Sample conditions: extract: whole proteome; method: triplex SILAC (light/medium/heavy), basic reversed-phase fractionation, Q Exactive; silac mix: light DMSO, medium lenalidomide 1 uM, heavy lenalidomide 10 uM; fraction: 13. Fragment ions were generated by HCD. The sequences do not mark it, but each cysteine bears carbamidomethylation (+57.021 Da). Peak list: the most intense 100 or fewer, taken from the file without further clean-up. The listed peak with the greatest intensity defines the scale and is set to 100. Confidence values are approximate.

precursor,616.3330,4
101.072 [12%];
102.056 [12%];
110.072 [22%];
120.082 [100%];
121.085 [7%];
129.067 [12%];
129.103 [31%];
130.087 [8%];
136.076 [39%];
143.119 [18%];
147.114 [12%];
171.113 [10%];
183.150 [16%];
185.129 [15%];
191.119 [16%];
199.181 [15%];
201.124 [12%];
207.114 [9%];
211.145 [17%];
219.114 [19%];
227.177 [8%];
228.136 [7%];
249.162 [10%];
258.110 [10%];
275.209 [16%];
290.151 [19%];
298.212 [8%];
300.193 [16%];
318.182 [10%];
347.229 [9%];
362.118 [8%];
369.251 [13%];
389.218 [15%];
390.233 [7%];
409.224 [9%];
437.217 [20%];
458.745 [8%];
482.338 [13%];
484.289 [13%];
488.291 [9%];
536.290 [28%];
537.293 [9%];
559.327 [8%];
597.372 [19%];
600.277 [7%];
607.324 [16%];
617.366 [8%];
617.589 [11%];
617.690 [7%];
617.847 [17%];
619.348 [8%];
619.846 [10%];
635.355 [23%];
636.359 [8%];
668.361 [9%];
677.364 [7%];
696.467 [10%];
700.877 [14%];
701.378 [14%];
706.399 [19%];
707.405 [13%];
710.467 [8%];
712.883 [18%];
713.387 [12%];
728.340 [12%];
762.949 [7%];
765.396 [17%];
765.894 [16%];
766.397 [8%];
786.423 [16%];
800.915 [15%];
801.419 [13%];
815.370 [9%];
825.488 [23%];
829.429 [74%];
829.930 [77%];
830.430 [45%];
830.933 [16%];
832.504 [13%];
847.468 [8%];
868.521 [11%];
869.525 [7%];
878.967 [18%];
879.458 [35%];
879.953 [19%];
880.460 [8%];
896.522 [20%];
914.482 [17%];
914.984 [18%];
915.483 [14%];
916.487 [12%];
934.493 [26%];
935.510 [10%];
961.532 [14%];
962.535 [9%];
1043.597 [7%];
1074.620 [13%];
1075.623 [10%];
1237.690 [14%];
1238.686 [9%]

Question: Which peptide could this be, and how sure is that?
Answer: FAAFVVAVGAEYYLESLNKDKK
Estimated confidence: 99%
Competing matches: none

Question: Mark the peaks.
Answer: 120.082 (immonium F); 829.930 (y14++ iso1); 829.429 (y14++); 830.430 (y14++ iso2); 136.076 (immonium Y); 129.103 (y1-H2O+); 536.290 (b5+); 635.355 (b6+); 437.217 (b4+); 219.114 (b2+); 706.399 (b7+); 290.151 (b3+); 878.967 (y15++); 914.984 (y16++ iso1); 143.119 (int(VA-CO)); 914.482 (y16++); 765.396 (y12++); 191.119 (a2+); 830.933 (y14++ iso3); 765.894 (y12++ iso1); 275.209 (y2+); 389.218 (int(AAFV)); 800.915 (y13++); 961.532 (y8+); 1237.690 (y10+); 915.483 (y16++ iso2); 701.378 (y11++ iso1); 700.877 (y11++); 832.504 (y7+); 1074.620 (y9+); 369.251 (int(VVAV)); 707.405 (b7+ iso1); 801.419 (y13++ iso1); 147.114 (y1+); 102.056 (immonium E); 129.067 (int(GA)); 201.124 (int(SL)); 101.072 (int(GA-CO)); 258.110 (int(GAE)); 171.113 (int(VA)); 249.162 (y6+++); 1075.623 (y9+ iso1); 318.182 (int(AFV)); 619.846 (y10++ iso1); 1238.686 (y10+ iso1); 409.224 (a4+); 962.535 (y8+ iso1); 537.293 (b5+ iso1); 130.087 (y1-NH3+); 619.348 (y10++); 636.359 (b6+ iso1); 766.397 (y12++ iso2); 228.136 (int(LN)); 390.233 (y3+); 121.085 (immonium F iso1)